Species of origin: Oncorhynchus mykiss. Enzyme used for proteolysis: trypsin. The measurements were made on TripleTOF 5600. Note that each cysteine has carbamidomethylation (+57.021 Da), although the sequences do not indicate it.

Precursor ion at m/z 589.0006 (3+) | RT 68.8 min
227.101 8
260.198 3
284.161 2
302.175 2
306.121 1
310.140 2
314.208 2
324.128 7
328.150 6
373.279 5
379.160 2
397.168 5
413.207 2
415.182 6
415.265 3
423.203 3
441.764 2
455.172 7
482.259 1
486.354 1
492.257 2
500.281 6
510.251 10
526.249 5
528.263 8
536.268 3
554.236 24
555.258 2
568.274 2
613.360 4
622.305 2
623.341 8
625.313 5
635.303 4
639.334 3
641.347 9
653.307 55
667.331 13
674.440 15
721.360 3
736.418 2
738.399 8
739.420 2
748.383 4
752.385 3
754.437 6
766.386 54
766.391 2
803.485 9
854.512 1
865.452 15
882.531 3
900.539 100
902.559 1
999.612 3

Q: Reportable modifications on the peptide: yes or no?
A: Nope.

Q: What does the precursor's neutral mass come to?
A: With 1.00728 as the proton mass, (m/z − 1.00728) × 3 = 1763.980 Da.

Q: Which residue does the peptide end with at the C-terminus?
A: K = lysine.

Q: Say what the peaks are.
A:
m/z 227.101: int. PE
m/z 260.198: y(2)
m/z 306.121: b(3)-H2O
m/z 310.140: int. PET-H2O
m/z 314.208: int. SIL
m/z 324.128: b(3)
m/z 328.150: int. PET
m/z 373.279: y(3)
m/z 415.182: int. PETS
m/z 441.764: y(8)-H2O++
m/z 455.172: b(4)
m/z 528.263: int. PETSI
m/z 554.236: b(5)
m/z 625.313: a(6)
m/z 635.303: b(6)-H2O
m/z 641.347: int. PETSIL
m/z 653.307: b(6)
m/z 674.440: y(6)
m/z 738.399: a(7)
m/z 748.383: b(7)-H2O
m/z 766.391: b(7)
m/z 803.485: y(7)
m/z 865.452: b(8)
m/z 882.531: y(8)-H2O
m/z 900.539: y(8)
m/z 999.612: y(9)

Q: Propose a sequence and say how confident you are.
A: GHEMVVLVPETSILIK (confidence 0.99)

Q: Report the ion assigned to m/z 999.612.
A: The identity of the m/z 999.612 peak is y(9): the last 9 residues (VPETSILIK), charge 1+.

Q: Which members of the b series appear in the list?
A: b3, b4, b5, b6, b7 and b8.

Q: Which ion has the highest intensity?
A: m/z 900.539 is assigned as y(8), that is, the last 8 residues (PETSILIK), charge 1+.

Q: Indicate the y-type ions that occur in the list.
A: y2, y3, y6, y7, y8 and y9.